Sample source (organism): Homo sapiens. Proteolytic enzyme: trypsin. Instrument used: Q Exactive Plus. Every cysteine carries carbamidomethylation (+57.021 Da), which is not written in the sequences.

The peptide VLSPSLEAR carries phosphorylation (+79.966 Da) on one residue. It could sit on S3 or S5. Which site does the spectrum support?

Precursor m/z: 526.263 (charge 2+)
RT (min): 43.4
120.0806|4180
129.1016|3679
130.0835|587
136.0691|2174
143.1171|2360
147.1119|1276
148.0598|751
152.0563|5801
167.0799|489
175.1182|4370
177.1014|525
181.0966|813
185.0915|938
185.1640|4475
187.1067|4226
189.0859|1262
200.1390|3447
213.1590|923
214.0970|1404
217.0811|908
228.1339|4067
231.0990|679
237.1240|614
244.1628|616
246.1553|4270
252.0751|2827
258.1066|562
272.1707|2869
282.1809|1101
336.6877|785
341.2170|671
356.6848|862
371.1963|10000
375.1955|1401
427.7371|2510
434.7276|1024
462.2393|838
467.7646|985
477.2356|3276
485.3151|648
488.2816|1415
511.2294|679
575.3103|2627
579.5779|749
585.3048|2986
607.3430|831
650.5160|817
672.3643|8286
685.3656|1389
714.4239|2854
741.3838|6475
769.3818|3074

Site assignment: S3 (VLS[+79.9663]PSLEAR). For y6^2 at 336.6877, y5 at 575.3103 and y6 at 672.3643, S3 gives a match and placement on S5 gives none.

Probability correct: 99%
Peak identities: 167.0799 is internal PS-18; 175.1182 is y1; 185.0915 is internal PS; 185.1640 is a2; 213.1590 is b2; 246.1553 is y2; 282.1809 is b3-98; 336.6877 is y6^2; 371.1963 is y7-98^2; 375.1955 is y3; 427.7371 is y8-98^2; 488.2816 is y4; 575.3103 is y5; 672.3643 is y6; 741.3838 is y7-98